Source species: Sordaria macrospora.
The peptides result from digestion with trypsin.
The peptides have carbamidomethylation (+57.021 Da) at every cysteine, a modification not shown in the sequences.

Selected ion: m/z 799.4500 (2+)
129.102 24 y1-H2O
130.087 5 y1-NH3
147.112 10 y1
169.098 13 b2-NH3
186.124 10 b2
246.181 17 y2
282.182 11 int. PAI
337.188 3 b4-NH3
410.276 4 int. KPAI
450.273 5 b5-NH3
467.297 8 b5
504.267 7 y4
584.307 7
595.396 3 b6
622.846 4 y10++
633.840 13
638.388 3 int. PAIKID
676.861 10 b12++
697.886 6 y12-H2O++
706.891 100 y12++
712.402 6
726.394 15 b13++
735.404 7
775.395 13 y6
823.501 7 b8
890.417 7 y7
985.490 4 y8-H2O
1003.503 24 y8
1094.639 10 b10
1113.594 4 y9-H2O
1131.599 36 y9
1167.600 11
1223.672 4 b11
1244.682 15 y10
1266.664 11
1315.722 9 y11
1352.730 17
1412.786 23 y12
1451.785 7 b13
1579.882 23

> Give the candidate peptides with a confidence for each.
GKPAIKIDRDEEVK
Posterior probability: 99%

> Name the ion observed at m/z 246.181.
m/z 246.181 is identified as y2, representing the last 2 residues (VK), charge 1+.

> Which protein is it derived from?
acetyl-CoA C-acetyltransferase (SMACR_05789, A0A8S8ZIR3), residues 213 to 226.

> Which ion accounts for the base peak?
Ion: y12++. m/z: 706.891. Corresponds to the last 12 residues (PAIKIDRDEEVK), charge 2+.